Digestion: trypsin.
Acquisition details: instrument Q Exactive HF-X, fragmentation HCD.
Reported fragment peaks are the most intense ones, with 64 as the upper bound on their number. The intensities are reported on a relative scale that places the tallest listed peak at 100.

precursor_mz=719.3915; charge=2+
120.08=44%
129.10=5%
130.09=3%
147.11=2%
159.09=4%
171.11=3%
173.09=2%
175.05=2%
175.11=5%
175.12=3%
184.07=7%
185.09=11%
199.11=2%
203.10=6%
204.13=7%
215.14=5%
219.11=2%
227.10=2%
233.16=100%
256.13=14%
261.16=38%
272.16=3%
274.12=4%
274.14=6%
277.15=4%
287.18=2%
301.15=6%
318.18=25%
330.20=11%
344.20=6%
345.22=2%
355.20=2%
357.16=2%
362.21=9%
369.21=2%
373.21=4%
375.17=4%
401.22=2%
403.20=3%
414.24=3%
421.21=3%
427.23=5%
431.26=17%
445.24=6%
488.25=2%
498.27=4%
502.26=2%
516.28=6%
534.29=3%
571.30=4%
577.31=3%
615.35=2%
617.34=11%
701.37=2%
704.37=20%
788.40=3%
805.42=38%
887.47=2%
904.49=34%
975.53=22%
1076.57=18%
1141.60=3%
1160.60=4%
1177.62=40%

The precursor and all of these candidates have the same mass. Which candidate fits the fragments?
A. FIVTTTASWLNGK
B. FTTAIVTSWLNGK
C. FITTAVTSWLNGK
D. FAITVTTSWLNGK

C = FITTAVTSWLNGK.

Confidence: confident
Fragment matches: y1 147.11 | y2 204.13 | y3 318.18 | y4 431.26 | y5 617.34 | y6 704.37 | y7 805.42 | y8 904.49 | y9 975.53 | y10 1076.57 | y11 1177.62 | b2 261.16 | b3 362.21 | b5 534.29 | y1-18 129.10 | y1-17 130.09 | y3-17 301.15 | y4-17 414.24 | y7-17 788.40 | y8-17 887.47 | y11-17 1160.60 | b3-18 344.20 | b4-18 445.24 | b5-18 516.28 | b6-18 615.35 | a2 233.16 | int(AV) 171.11 | int(TA) 173.09 | int(TT-28) 175.11 | int(TT-18) 185.09 | int(TT) 203.10 | int(IT) 215.14 | int(TTA-18) 256.13 | int(TAV) 272.16 | int(SW) 274.12 | int(TTA) 274.14 | int(TSW-18) 357.16 | int(TTAV) 373.21 | int(TSW) 375.17 | int(TSWL) 488.25 | imm. F 120.08 | imm. W 159.09